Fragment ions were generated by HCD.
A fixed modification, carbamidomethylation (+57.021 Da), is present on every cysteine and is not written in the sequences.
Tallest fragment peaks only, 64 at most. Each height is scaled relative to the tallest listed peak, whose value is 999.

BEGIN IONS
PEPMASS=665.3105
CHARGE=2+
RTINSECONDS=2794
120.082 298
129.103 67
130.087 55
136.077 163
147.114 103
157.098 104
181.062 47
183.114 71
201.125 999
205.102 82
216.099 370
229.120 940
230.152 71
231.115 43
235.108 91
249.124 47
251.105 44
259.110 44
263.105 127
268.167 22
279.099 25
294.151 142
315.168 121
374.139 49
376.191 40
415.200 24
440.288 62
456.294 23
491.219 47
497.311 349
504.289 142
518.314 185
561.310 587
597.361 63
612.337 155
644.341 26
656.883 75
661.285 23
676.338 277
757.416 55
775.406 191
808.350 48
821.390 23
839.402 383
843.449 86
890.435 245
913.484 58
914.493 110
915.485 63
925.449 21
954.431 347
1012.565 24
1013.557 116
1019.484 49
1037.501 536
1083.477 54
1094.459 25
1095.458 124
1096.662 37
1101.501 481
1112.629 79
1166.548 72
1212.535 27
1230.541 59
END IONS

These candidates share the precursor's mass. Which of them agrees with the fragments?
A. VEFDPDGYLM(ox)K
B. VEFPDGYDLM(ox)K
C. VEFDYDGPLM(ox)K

Result: C, VEFDYDGPLM(ox)K. b and y ions matched to peaks: 9 for A, 8 for B and 12 for C.

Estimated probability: 0.99
Fragment ions: y1 +K 147.114, y2 +M(ox) 294.151, y4 +PL 504.289, y5 +G 561.310, y6 +D 676.338, y7 +Y 839.402, y8 +D 954.431, y9 +F 1101.501, y10 +E 1230.541, b2 +VE 229.120, b3 +F 376.191, b4 +D 491.219, y1-H2O 129.103, y1-NH3 130.087, y2-CH4SO 230.152, y4-CH4SO 440.288, y5-CH4SO 497.311, y6-CH4SO 612.337, y7-CH4SO 775.406, y7-H2O 821.390, y8-CH4SO 890.435, y9-CH4SO 1037.501, y10-CH4SO 1166.548, y10-H2O 1212.535, a2 201.125, int(FD-CO) 235.108, int(DY-CO) 251.105, int(FD) 263.105, int(GPL) 268.167, int(DY) 279.099, imm. F 120.082, imm. Y 136.077